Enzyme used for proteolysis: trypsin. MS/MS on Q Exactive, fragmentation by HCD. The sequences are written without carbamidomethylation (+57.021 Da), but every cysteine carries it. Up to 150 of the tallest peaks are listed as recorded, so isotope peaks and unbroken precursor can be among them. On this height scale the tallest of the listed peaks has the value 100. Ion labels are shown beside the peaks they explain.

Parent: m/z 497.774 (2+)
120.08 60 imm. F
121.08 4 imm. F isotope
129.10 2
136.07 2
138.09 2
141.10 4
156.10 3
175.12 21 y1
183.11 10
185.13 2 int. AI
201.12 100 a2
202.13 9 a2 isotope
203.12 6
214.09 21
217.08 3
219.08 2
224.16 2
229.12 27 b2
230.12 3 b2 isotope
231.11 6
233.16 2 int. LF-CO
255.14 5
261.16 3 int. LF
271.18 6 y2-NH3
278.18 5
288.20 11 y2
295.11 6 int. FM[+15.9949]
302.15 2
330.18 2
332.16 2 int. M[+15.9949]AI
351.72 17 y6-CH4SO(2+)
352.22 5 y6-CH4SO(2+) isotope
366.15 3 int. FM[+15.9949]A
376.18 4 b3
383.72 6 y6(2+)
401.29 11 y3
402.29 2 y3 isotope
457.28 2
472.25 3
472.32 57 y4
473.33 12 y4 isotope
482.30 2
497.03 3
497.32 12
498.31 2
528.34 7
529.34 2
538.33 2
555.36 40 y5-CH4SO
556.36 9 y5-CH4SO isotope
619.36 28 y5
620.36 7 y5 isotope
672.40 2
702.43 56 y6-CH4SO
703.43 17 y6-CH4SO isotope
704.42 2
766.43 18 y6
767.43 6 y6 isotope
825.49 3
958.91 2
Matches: {"DLFM[+15.9949]AILR": "99%"}
Elemental formula: C45H75N11O12S | Precursor neutral mass: 993.533 Da